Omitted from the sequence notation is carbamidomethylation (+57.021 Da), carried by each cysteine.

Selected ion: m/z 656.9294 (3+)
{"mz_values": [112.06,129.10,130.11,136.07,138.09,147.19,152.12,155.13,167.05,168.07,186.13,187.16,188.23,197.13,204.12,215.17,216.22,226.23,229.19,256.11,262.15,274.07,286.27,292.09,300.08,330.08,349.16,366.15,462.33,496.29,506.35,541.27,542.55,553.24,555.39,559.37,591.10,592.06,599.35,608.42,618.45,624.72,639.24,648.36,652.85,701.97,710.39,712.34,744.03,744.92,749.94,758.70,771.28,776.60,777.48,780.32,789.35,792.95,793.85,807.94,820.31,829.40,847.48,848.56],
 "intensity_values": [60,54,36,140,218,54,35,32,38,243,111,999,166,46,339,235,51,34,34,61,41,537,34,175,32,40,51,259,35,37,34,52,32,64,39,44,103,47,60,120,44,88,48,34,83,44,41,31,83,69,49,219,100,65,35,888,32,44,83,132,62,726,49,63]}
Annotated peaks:
y1 +K	147.19
y2 +D	262.15
y3 +S	349.16
y4 +L	462.33
y5 +E	591.10
y8 +AGK	847.48
y13 2+	758.70
b2 +TI	215.17
b3 +A	286.27
b2-H2O	197.13
a2	187.16
parent-H3PO4 3+	624.72
y5 13C	592.06
Ranked matches: {"TIAS(ph)DS(ph)EEEAGKELSDK": "90%", "T(ph)IASDS(ph)EEEAGKELSDK": "5%"}
Molecular formula: C73H123N19O40P2
Calculated mass: 1967.7650 Da
Precursor error: +0.7 ppm
Matched intensity: 25%
Bonds covered: 9 of 16
Source protein: Protein IWS1 homolog (IWS1, Q96ST2)
Species: Homo sapiens
Order not fixed by the main ion series: T1-I2, D5-E9, A10-K12

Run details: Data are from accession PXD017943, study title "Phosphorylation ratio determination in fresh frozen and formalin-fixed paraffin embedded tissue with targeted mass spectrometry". The sample analysed here came from Homo sapiens. Experimental condition: material: fresh frozen brain tissue; clinical group: glioblastoma multiforme. Analysis was carried out on Orbitrap Fusion Lumos. MS2 resolution: low (0.5 m/z tolerance).